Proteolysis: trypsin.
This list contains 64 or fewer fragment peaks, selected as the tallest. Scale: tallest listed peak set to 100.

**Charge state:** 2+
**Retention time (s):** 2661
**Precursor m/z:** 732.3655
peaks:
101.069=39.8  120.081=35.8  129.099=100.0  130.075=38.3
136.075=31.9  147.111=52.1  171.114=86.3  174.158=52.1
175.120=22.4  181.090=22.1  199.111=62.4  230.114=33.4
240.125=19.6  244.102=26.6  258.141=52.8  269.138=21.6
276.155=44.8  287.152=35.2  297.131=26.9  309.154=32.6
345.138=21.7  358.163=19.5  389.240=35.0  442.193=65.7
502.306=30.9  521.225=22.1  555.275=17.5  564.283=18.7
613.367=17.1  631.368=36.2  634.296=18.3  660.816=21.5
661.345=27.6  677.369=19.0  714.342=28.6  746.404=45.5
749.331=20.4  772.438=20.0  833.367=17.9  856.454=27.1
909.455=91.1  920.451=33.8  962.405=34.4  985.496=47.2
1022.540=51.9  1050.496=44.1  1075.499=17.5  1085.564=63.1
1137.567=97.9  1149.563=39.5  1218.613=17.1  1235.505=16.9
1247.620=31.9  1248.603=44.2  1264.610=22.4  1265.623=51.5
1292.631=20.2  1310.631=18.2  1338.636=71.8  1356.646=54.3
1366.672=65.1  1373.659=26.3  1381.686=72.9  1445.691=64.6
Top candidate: PTQDLYDELIEK (99%)
Formula: C65H102N14O24
Precursor error: -1.8 ppm
Share of listed intensity explained: 45%
Bonds covered: 10 of 11
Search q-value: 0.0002
Neutral mass: 1462.716 Da
Specificity: one end was not made by the enzyme
Annotated peaks:
147.111 → y1
276.155 → y2
389.240 → y3
631.368 → y5
909.455 → y7
1022.540 → y8
1137.567 → y9
1265.623 → y10
1366.672 → y11
199.111 → b2
442.193 → b4
555.275 → b5
833.367 → b7
962.405 → b8
1075.499 → b9
258.141 → y2-H2O
1247.620 → y10-H2O
1248.603 → y10-NH3
309.154 → b3-H2O
171.114 → a2
230.114 → internal-TQ
345.138 → internal-TQD
358.163 → internal-DEL
521.225 → internal-LYDE
136.075 → Y immonium